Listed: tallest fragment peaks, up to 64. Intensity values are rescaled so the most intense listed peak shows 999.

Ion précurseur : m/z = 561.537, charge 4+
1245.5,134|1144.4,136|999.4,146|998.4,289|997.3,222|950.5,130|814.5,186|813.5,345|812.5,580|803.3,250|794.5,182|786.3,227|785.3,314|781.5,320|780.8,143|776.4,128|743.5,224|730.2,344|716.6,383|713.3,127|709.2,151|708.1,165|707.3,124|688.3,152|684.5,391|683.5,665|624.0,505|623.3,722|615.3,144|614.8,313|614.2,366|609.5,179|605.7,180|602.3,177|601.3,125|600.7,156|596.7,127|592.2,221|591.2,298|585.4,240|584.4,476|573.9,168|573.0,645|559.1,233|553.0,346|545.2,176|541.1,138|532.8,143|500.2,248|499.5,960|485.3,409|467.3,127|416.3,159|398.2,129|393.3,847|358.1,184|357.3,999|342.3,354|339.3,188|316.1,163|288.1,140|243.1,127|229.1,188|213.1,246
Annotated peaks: {"357.3": "y3 +PLK", "485.3": "y4 +K", "584.4": "y5 +V", "683.5": "y6 +V", "812.5": "y7 +E", "624.0": "y10^2+ +FTW", "730.2": "y12^2+ +PD", "785.3": "b7", "393.3": "b7^2+", "997.3": "b9 +PD", "499.5": "b9^2+", "1144.4": "b10 +F", "573.0": "b10^2+", "1245.5": "b11 +T", "623.3": "b11^2+", "716.6": "b12^2+ +W", "780.8": "b13^2+ +E", "339.3": "y3-H2O", "467.3": "y4-H2O", "794.5": "y7-H2O", "614.2": "b11-H2O^2+", "707.3": "b12-H2O^2+", "243.1": "y2-NH3 or y4^2+", "342.3": "b3 or y6^2+", "416.3": "y10^3+ or b11^3+", "358.1": "y3 13C", "585.4": "y5 13C", "684.5": "y6 13C", "813.5": "y7 13C"}
Candidate: GHFGRDDPDFTWEVVKPLK
Assignment confidence: 99%
PTMs: none
Share of listed intensity explained: 63%
Backbone bonds with an ion: 9 of 18
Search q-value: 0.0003
Stretches of unproven order: G1-D7, P8-D9, P17-K19

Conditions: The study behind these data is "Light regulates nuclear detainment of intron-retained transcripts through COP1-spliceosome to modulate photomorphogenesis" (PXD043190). The sample analysed here came from Arabidopsis thaliana. Recorded for this sample: genotype: DCS5 overexpression (YFP tag); treatment: immunoprecipitation bait DCS5 (YFP tag). For digestion, trypsin was used. Setup: Orbitrap Fusion, HCD. The fragment scans are low resolution (about ±0.5 m/z).